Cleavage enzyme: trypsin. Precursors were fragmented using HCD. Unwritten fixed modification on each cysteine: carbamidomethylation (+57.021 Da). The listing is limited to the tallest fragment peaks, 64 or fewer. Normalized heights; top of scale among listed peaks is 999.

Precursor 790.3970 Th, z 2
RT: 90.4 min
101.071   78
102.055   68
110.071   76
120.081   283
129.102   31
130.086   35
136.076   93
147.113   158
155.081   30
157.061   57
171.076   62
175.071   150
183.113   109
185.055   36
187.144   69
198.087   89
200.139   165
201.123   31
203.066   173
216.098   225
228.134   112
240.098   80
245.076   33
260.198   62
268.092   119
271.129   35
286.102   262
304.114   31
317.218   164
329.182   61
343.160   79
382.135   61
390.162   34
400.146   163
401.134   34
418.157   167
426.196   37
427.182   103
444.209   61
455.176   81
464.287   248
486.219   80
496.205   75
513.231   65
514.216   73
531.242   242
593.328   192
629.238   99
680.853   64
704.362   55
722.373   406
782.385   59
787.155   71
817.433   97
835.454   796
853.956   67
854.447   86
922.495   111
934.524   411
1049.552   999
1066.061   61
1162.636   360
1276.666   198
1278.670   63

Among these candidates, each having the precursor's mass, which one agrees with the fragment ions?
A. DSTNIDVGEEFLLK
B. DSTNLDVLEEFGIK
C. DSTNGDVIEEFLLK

B - DSTNLDVLEEFGIK.

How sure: firm
Peak assignments:
ion	m/z
imm E	102.06
imm F	120.08
y1-H2O	129.10
y1-NH3	130.09
y1	147.11
a2	175.07
b2-H2O	185.06
internal TN-H2O	198.09
internal NL-CO	200.14
b2	203.07
internal TN	216.10
internal NL	228.13
y2	260.20
b3-H2O	286.10
b3	304.11
y3	317.22
internal TNL	329.18
internal NLD	343.16
a4	390.16
b4-H2O	400.15
b4-NH3	401.13
b4	418.16
internal TNLD	444.21
y4	464.29
b5-H2O	513.23
b5-NH3	514.22
b5	531.24
y5	593.33
b6-NH3	629.24
y12-NH3(2+)	680.85
y6-H2O	704.36
y6	722.37
y7	835.45
y8	934.52
y9	1049.55
y10	1162.64